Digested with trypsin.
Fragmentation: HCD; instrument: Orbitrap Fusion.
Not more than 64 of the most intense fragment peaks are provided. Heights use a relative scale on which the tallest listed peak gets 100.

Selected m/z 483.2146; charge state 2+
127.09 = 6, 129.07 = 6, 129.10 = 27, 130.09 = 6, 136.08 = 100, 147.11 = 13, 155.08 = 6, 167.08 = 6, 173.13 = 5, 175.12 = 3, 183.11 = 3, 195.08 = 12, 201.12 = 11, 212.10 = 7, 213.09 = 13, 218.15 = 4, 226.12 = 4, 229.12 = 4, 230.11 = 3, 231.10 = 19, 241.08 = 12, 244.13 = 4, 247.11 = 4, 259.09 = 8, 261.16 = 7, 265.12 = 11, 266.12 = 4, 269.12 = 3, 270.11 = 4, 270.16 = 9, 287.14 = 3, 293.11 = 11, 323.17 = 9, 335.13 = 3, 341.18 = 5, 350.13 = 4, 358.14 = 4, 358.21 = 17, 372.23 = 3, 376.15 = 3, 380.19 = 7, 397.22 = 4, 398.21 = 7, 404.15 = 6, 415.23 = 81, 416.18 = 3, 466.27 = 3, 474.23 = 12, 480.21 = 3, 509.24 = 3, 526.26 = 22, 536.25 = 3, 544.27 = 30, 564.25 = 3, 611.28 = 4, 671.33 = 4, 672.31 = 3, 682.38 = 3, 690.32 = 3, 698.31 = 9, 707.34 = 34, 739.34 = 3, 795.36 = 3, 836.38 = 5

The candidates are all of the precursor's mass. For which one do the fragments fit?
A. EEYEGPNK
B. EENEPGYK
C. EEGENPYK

A, EEYEGPNK. b and y ions with a match: 8 for A, 4 for B and 4 for C.

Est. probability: 0.99
Explained peaks:
internal GP-CO 127.09
y1-H2O 129.10
y1-NH3 130.09
Imm-Y 136.08
y1 147.11
internal GP 155.08
internal PN 212.10
a2 231.10
b2-H2O 241.08
y2-NH3 244.13
b2 259.09
y2 261.16
internal EY-CO 265.12
internal GPN 269.12
internal EY 293.11
y3-NH3 341.18
internal YEG 350.13
y3 358.21
y4-H2O 397.22
y4-NH3 398.21
b3-H2O 404.15
y4 415.23
y5-H2O 526.26
y5 544.27
y6 707.34
y7 836.38